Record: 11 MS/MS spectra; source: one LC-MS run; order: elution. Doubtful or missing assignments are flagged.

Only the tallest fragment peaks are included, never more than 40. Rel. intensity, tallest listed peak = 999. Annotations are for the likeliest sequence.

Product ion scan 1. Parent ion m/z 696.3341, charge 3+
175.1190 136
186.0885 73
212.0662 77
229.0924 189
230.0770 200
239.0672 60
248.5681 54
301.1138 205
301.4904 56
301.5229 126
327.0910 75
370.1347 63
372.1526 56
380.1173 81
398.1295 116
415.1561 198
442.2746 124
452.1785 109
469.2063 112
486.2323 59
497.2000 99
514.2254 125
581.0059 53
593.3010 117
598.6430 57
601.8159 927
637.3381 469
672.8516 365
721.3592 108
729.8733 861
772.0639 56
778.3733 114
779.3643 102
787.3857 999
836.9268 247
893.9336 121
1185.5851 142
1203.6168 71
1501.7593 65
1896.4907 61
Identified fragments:
175.12 y1
601.82 y13^2
637.34 y14^2
672.85 y15^2
729.87 y16^2
787.39 y17^2
836.93 y18^2
301.11 b3
415.16 b4
514.23 b5
1185.59 y13-17
593.30 y13-17^2
721.36 y16-17^2
398.13 b4-17
497.20 b5-17
486.23 a5
186.09 internal-NA
229.09 internal-NN
230.08 internal-DN
372.15 internal-DNAA
Leading candidate: ADNNVDNAAPAAGAASGTTSRR (confidence 0.90)
Modifications: none
Chemical formula: C81H135N31O34
Monoisotopic mass: 2085.9788 Da
Explained intensity: 78%
Backbone bonds with an ion: 8 of 21
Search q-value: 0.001
From protein: Transcription termination factor Rho (rho, A0ABY6IBZ3)
Organism: Streptomyces peucetius

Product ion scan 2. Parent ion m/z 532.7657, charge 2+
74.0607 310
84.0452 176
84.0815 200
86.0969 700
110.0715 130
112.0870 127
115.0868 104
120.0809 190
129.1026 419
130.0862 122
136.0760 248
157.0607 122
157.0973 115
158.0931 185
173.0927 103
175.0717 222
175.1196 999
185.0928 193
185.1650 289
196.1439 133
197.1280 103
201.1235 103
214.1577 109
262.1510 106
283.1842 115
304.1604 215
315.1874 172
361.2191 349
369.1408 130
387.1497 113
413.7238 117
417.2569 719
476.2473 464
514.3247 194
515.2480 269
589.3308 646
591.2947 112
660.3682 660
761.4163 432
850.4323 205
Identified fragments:
175.12 y1
262.15 y2
361.22 y3
476.25 y4
589.33 y5
660.37 y6
761.42 y7
158.09 y1-17
387.15 b4-18
175.07 a2
173.09 internal-TA
74.06 immonium T
86.10 immonium L/I
112.09 immonium R-17
Leading candidate: DSTTAIDVSR (confidence 0.99)
Modifications: none
Chemical formula: C42H73N13O19
Monoisotopic mass: 1063.5146 Da
Explained intensity: 52%
Backbone bonds with an ion: 7 of 9
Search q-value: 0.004
From protein: 3-hydroxyacyl-CoA dehydrogenase (OGH68_18865, A0ABY6I9E0)
Organism: Streptomyces peucetius

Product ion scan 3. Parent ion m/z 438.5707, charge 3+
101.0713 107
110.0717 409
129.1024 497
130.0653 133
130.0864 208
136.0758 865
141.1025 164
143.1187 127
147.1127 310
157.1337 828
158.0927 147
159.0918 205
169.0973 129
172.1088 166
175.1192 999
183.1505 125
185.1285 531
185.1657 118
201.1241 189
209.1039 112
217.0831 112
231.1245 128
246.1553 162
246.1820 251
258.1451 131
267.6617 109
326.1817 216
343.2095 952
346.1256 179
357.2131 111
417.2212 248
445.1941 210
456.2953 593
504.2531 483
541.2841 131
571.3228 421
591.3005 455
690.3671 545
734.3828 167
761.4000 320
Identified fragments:
175.12 y1
246.16 y2
343.21 y3
172.11 y3^2
456.30 y4
571.32 y5
734.38 y6
417.22 y7^2
158.09 y1-17
326.18 y3-17
141.10 internal-PA-28
169.10 internal-PA
258.15 internal-ASV
110.07 immonium H
136.08 immonium Y
Leading candidate: KH(+57.02)ASVYDLPAR (confidence 0.50) / (+57.02)-KHASVYDLPAR (confidence 0.15) / anything else (confidence 0.35)
Same sequence; the site is what is uncertain.

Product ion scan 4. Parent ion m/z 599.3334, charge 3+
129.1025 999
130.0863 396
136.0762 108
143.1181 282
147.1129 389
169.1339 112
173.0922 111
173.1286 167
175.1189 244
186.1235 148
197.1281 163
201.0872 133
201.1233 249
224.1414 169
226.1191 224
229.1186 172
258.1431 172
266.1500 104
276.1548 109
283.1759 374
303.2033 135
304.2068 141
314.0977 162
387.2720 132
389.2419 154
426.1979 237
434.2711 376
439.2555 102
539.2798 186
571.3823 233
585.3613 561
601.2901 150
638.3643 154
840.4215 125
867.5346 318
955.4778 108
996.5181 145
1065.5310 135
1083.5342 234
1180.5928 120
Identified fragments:
147.11 y1
276.15 y2
389.24 y3
585.36 y5
867.53 y7
434.27 y7^2
201.09 b2
129.10 y1-18
130.09 y1-17
258.14 y2-18
426.20 b4-18
539.28 b5-18
173.09 a2
439.26 internal-PVLE
Leading candidate: EAKDLVDGTPK(+57.02)PVLEK (confidence 0.40) / anything else (confidence 0.60)

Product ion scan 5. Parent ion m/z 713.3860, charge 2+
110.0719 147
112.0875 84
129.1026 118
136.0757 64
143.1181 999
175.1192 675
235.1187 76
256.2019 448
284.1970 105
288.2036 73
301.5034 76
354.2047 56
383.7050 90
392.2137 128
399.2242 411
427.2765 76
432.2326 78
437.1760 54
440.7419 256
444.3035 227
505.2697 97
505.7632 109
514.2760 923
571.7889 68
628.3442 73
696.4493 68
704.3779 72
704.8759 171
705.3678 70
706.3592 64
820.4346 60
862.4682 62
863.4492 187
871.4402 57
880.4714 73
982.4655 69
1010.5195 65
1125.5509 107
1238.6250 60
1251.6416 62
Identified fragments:
175.12 y1
444.30 y3
392.21 y6^2
880.47 y7
440.74 y7^2
514.28 y8^2
571.79 y9^2
284.20 b2
399.22 b3
982.47 b8
1251.64 b10
427.28 y3-17
383.71 y6-17^2
862.47 y7-18
863.45 y7-17
432.23 y7-17^2
1010.52 y8-17
505.27 y8-18^2
505.76 y8-17^2
1125.55 y9-17
1238.63 y10-17
143.12 a1
256.20 a2
704.38 precursor-18^2
704.88 precursor-17^2
235.12 internal-PH
437.18 internal-PHSD
706.36 internal-PHSDLR
110.07 immonium H
112.09 immonium R-17
Leading candidate: (+57.02)-ILDFPHSDLRR (confidence 0.75) / anything else (confidence 0.25)

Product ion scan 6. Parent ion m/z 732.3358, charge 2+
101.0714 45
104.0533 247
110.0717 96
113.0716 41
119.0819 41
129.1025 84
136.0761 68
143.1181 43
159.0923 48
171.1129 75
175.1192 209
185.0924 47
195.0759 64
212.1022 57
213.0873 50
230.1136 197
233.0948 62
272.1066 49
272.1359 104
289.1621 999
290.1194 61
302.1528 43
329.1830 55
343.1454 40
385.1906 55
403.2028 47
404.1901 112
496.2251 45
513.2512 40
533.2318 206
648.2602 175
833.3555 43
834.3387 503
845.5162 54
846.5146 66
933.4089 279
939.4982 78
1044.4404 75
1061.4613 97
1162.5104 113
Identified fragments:
175.12 y1
289.16 y2
404.19 y3
533.23 y4
648.26 y5
834.34 y6
933.41 y7
1061.46 y8
1162.51 y9
171.11 b2
302.15 b3
403.20 b4
272.14 y2-17
1044.44 y8-17
385.19 b4-18
513.25 b5-18
143.12 a2
212.10 internal-TQ-18
230.11 internal-TQ
233.09 internal-MT
272.11 internal-GMT-18
290.12 internal-GMT
329.18 internal-TQV
101.07 immonium Q
104.05 immonium M
159.09 immonium W
Leading candidate: LGMTQVWDEN(+0.98)NR (confidence 0.98)
Modifications: deamidation on N10
Chemical formula: C61H94N18O22S
Monoisotopic mass: 1462.6511 Da
Explained intensity: 83%
Backbone bonds with an ion: 10 of 11
From protein: Large ribosomal subunit protein uL3 (rplC, A0ABY6IA71)
Organism: Streptomyces peucetius

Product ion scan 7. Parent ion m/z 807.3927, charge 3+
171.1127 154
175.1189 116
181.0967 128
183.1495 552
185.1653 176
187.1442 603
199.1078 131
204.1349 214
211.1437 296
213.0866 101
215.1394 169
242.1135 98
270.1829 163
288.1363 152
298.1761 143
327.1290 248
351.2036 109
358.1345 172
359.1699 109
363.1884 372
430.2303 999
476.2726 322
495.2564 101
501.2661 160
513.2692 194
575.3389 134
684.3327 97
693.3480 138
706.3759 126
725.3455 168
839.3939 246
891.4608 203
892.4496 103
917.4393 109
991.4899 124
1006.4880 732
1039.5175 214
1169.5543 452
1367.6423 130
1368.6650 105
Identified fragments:
363.19 y3
476.27 y4
575.34 y5
706.38 y6
891.46 y8
1006.49 y9
1169.55 y10
1367.64 y12
684.33 y12^2
215.14 b2
187.14 a2
242.11 internal-GSP
298.18 internal-PIS
327.13 internal-PDN
513.27 internal-PISAGS
Leading candidate: TIPISAGSPDNPTYN(+0.98)GQMVISEK (confidence 0.90)
Modifications: deamidation on N15
Chemical formula: C104H166N26O38S
Monoisotopic mass: 2419.1577 Da
Explained intensity: 44%
Backbone bonds with an ion: 9 of 22
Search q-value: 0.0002

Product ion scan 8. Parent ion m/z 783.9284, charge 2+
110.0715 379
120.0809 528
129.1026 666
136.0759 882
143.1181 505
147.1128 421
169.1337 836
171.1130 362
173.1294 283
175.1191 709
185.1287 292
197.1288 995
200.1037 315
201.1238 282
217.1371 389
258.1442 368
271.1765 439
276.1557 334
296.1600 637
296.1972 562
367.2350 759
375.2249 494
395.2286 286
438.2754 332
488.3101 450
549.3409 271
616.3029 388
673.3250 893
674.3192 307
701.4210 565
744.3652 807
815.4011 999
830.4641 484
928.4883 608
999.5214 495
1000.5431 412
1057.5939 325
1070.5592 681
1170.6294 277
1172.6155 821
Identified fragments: none
Leading candidate: no reliable match

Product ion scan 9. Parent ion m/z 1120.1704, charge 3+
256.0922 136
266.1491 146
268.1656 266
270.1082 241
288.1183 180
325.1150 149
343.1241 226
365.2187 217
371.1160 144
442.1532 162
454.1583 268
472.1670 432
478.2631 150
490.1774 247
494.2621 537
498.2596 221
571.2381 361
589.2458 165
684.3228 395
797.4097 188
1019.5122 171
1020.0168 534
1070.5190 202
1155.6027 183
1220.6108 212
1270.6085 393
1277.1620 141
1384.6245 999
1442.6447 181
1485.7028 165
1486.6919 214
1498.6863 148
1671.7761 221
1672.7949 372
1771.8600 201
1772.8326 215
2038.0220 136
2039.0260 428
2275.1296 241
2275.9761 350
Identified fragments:
498.26 y3
684.32 y5
797.41 y6
1070.52 y8
1270.61 y10
1442.64 y12
1671.78 y14
1772.83 y15
1384.62 y24^2
490.18 b5
589.25 b6
1498.69 b28^2
343.12 b4-18
472.17 b5-18
571.24 b6-18
266.15 internal-PPA
268.17 internal-PAV
270.11 internal-GTE-18
288.12 internal-GTE
365.22 internal-VPPA
494.26 internal-PPAVE
Leading candidate: SDGTEVPPAVEPEEFTTQGDAESWIGEHWR via the M+2 peak (confidence 0.85) / anything else (confidence 0.15)
Modifications: none
Chemical formula: C147H210N38O53
Monoisotopic mass: 3355.4905 Da
Explained intensity: 59%
Backbone bonds with an ion: 11 of 29
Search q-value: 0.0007
From protein: Mtc1 family protein (OGH68_09540, A0ABY6I4N8)
Organism: Streptomyces peucetius

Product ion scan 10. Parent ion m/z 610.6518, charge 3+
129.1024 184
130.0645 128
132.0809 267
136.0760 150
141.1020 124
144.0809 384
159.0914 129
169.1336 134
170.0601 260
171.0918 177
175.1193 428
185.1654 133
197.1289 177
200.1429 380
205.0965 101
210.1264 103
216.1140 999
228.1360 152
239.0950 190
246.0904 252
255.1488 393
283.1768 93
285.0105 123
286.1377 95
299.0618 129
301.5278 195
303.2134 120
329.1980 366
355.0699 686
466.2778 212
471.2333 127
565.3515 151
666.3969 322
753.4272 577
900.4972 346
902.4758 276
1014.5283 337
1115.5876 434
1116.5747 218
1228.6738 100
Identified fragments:
175.12 y1
303.21 y2
466.28 y3
565.35 y4
283.18 y4^2
666.40 y5
753.43 y6
900.50 y7
1014.53 y8
1115.59 y9
1228.67 y10
471.23 b4
216.11 a1
329.20 a2
228.14 internal-LGG
246.09 internal-GGM
136.08 immonium Y
159.09 immonium W
Leading candidate: (+57.02)-WLGGMLTNFSTVYKR (confidence 0.70) / anything else (confidence 0.30)

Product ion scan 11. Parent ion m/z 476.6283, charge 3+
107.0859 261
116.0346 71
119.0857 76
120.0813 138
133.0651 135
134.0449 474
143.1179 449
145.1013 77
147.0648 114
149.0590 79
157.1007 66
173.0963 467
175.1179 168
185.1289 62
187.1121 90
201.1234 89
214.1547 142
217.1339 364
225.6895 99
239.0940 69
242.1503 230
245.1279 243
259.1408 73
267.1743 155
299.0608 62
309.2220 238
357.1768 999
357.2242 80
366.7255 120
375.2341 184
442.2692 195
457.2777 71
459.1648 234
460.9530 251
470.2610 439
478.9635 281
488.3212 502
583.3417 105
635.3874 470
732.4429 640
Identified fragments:
175.12 y1
375.23 y3
488.32 y4
635.39 y5
732.44 y6
366.73 y6^2
242.15 b2
357.18 b3
470.26 b4
583.34 b5
259.14 y2-17
357.22 y3-18
143.12 a1
214.15 a2
442.27 a4
201.12 internal-VT
217.13 internal-PF-28
245.13 internal-PF
457.28 internal-PFLV
120.08 immonium F
Leading candidate: (+57.02)-LADILIPFLVTR (confidence 0.70) / anything else (confidence 0.30)

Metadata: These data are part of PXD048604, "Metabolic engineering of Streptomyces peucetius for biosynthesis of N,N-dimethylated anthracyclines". Taxonomy: Streptomyces peucetius subsp. caesius. Protease: trypsin. Note that the data were acquired on Q Exactive HF with HCD fragmentation.